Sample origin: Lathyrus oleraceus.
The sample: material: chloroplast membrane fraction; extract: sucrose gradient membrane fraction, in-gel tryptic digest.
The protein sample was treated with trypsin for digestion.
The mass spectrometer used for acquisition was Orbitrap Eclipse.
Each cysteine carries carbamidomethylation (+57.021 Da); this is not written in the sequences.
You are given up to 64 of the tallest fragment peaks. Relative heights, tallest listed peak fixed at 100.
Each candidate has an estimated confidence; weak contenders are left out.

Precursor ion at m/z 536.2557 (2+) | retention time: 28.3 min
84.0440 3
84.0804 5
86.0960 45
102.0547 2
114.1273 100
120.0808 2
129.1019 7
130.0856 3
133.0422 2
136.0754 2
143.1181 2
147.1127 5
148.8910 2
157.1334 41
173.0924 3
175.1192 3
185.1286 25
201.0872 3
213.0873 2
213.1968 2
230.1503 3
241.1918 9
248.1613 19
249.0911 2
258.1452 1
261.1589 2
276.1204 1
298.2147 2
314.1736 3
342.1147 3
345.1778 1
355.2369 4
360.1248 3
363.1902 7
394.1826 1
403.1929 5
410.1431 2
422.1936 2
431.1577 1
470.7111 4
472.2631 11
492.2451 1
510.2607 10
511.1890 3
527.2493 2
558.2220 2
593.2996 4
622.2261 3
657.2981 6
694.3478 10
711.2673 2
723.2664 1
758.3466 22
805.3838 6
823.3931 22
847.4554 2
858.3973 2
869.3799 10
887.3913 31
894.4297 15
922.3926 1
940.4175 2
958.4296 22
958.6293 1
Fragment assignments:
m/z 147.1127: y1
m/z 248.1613: y2
m/z 363.1902: y3
m/z 510.2607: y4
m/z 657.2981: y5
m/z 758.3466: y6
m/z 887.3913: y7
m/z 958.4296: y8
m/z 185.1286: b2
m/z 314.1736: b3
m/z 129.1019: y1-H2O
m/z 130.0856: y1-NH3
m/z 230.1503: y2-H2O
m/z 345.1778: y3-H2O
m/z 492.2451: y4-H2O
m/z 593.2996: y5-CH4SO
m/z 694.3478: y6-CH4SO
m/z 823.3931: y7-CH4SO
m/z 869.3799: y7-H2O
m/z 894.4297: y8-CH4SO
m/z 940.4175: y8-H2O
m/z 470.7111: y8-H2O^2
m/z 157.1334: a2
m/z 527.2493: precursor-H2O^2
m/z 173.0924: AE-CO internal
m/z 201.0872: AE internal
m/z 249.0911: TM(+15.99) internal
m/z 410.1431: M(+15.99)FD internal
m/z 511.1890: TM(+15.99)FD internal
m/z 84.0440: E-H2O immonium
m/z 84.0804: K-NH3 immonium
m/z 86.0960: L/I immonium
m/z 102.0547: E immonium
m/z 120.0808: F immonium
Best candidate: LAETM(+15.99)FDTK
Certainty: 0.99
Modifications: oxidation on M5; Monoisotopic mass: 1070.4954 Da; Explained intensity: 66%; Bond coverage: 8 of 8; Protein's organism: Pisum sativum; Observed mass: 1070.497 Da; Order not shown by the fragments: none